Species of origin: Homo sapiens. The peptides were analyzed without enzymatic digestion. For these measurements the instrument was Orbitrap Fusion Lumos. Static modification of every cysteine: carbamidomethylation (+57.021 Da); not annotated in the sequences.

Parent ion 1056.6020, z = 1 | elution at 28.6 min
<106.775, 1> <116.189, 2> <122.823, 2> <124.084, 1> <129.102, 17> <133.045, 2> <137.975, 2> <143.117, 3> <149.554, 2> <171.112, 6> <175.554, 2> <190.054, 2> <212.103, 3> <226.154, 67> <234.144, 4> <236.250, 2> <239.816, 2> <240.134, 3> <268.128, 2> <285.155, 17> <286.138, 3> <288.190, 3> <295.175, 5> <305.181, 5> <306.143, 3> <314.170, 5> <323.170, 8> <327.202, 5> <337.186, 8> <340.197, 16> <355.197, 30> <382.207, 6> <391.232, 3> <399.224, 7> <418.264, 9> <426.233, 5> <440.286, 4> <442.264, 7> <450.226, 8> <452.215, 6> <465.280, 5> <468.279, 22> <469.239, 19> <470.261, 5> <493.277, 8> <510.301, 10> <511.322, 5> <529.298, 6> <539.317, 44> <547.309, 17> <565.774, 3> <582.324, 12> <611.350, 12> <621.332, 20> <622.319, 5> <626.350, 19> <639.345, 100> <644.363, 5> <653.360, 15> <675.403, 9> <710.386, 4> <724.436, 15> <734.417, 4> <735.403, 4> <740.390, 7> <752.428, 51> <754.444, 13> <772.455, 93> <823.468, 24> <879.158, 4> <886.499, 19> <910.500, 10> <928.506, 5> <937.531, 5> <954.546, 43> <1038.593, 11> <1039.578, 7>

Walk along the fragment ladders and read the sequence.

For precursor m/z 1056.6020 and charge 1+: neutral mass 1055.595 Da.

y ladder (C-terminus first), start = water + proton (19.018):
y2 234.144: +215.126 = a gap consistent with K + S
y3 305.181: +71.037 = A
y4 418.264: +113.083 = L/I
y5 547.309: +129.045 = E
y6 675.403: +128.094 = K
y7 772.455: +97.052 = P
y8 886.499: +114.044 = N
Difference between MH+ and the last y ion: 170.10 = a gap consistent with A + V, or G + L/I

b-ion series, N-terminus onward, starting at 1.007 (a proton):
b2 171.112: +170.105 = a gap consistent with A + V, or G + L/I
b3 285.155: +114.043 = N
b4 382.207: +97.052 = P
b5 510.301: +128.094 = K
b6 639.345: +129.044 = E
b7 752.428: +113.083 = L/I
b8 823.468: +71.040 = A
b9 910.500: +87.032 = S
MH+ - H2O - last b ion: 128.09 = K

Together the steps give [170.105 Da]NPKELASK, with each open stretch written as its mass. L stands for leucine or isoleucine, which have the same mass.

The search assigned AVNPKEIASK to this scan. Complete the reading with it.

Gap 170.105 -> AV (170.106)
Peptide mass: 1055.598 Da (calculated).

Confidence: 99%
Ions assigned: 129.102 is y1-H2O, 143.117 is a2, 171.112 is b2, 212.103 is int NP, 226.154 is int PK, 234.144 is y2, 285.155 is b3, 305.181 is y3, 314.170 is int EIA, 337.186 is int PKE-H2O, 340.197 is int NPK, 355.197 is int PKE, 382.207 is b4, 418.264 is y4, 442.264 is int KEIA, 468.279 is int PKEI, 469.239 is int NPKE, 493.277 is b5-NH3, 510.301 is b5, 529.298 is y5-H2O, 539.317 is int PKEIA, 547.309 is y5, 611.350 is a6, 621.332 is b6-H2O, 622.319 is b6-NH3, 626.350 is int PKEIAS, 639.345 is b6, 675.403 is y6, 724.436 is a7, 734.417 is b7-H2O, 735.403 is b7-NH3, 752.428 is b7, 754.444 is y7-H2O, 772.455 is y7, 823.468 is b8, 886.499 is y8, 910.500 is b9, 1038.593 is precursor-H2O, 1039.578 is precursor-NH3